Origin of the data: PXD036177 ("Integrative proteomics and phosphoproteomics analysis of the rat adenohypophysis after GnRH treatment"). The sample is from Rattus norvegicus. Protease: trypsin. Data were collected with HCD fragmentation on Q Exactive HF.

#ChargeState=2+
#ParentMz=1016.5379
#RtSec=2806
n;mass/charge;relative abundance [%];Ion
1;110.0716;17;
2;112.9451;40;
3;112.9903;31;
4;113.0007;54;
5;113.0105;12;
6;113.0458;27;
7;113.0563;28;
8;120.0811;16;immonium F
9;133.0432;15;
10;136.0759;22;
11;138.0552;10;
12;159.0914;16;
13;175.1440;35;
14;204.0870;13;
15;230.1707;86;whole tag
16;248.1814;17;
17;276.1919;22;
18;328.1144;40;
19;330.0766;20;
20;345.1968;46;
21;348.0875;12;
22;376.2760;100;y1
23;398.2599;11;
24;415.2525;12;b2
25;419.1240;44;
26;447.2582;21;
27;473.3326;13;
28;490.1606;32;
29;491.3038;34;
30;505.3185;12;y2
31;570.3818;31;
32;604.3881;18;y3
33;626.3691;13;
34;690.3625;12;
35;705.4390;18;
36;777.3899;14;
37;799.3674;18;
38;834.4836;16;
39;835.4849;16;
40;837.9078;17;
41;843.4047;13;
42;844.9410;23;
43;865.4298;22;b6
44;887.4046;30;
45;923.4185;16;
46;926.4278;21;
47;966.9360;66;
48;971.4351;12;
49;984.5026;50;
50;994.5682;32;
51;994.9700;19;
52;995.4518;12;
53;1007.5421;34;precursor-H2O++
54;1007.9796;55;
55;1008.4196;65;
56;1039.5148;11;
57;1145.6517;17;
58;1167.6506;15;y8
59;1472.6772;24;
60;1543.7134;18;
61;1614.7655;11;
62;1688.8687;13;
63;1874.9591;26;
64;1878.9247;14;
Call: (tmt)-GQFSTDELVAEVEK(tmt) and a sodium ion in place of a proton (+21.982 Da), position not fixed by the fragments (low)
Neutral mass: 2031.061 Da